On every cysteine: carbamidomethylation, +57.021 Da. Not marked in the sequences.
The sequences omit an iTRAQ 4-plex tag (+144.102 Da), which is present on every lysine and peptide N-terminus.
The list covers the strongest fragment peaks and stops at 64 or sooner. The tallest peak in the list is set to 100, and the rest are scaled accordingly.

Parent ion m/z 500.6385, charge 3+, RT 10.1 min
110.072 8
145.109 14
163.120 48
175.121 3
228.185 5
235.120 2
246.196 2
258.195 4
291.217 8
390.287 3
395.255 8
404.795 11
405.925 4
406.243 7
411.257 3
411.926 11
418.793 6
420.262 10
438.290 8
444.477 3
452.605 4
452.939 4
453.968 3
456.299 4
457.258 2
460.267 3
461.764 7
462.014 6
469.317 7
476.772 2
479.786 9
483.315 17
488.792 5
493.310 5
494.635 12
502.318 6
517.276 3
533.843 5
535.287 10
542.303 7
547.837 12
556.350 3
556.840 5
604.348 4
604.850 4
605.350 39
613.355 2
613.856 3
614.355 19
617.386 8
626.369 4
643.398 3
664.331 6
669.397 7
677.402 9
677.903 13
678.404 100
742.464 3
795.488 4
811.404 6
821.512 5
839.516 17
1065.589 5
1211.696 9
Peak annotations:
* 145.109 = intact tag
* 291.217 = y1
* 406.243 = y2
* 418.793 = b3++
* 483.315 = b4++
* 494.635 = p-H2O+++
* 517.276 = y3-H2O
* 535.287 = y3
* 542.303 = y6++
* 547.837 = b5++
* 605.350 = b6++
* 664.331 = y4
* 811.404 = y5
* 1065.589 = y6-H2O
Suggested sequence: KKFEEDK
Probability: 90%
Mods: only the fixed ones | Theoretical neutral mass: 1498.8842 Da | Mass error: +6.3 ppm | Bonds covered: 6 of 6 | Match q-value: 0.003 | Neutral mass: 1498.894 Da

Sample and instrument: Organism of origin: Homo sapiens. Sample details: strain: HCT116; material: cells; health: colorectal cancer; itraq mix: metastatic clone (116, 117) vs non-metastatic parent clone (114, 115). Proteins were proteolysed with trypsin. The instrument in this experiment was LTQ Orbitrap Velos.